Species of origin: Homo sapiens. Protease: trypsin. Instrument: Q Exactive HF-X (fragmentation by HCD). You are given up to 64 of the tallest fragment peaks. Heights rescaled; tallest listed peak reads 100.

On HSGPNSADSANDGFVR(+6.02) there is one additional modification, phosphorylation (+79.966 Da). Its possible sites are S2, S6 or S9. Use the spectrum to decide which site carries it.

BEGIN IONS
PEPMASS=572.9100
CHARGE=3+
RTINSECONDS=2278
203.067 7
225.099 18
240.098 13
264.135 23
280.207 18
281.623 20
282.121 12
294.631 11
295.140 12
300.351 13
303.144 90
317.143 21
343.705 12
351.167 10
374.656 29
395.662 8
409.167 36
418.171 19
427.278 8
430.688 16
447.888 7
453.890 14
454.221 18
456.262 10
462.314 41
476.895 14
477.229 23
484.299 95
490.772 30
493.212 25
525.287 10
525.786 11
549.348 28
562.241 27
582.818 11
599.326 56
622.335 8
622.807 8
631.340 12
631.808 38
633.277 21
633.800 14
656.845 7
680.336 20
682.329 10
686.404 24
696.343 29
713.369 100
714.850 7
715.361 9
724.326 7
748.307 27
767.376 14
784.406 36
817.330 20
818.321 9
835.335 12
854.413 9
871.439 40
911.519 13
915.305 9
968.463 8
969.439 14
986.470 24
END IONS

HSGPNS(+79.97)ADSANDGFVR(+6.02), with S6 as the site. Take y8 at 871.439 and y9 at 986.470: this evidence fits S6 and not S9. b2 at 225.099, b3 at 282.121 and b5 at 493.212 will fit S6 but will not fit S2.

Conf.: 0.98
Assigned peaks:
- y2, 280.207
- y3, 427.278
- y4, 484.299
- y5, 599.326
- y6, 713.369
- y7, 784.406
- y8, 871.439
- y9, 986.470
- b2, 225.099
- b3, 282.121
- b5, 493.212
- y6-NH3, 696.343
- y7-NH3, 767.376
- y8-NH3, 854.413
- y9-H2O, 968.463
- y9-NH3, 969.439
- b6-H3PO4, 562.241
- b6-H3PO4++, 281.623
- b7-H3PO4, 633.277
- b7-H3PO4++, 317.143
- b8-H3PO4, 748.307
- b8-H3PO4++, 374.656
- b9-H3PO4, 835.335
- b9-H2O, 915.305
- b9-H3PO4++, 418.171
- internal DS, 203.067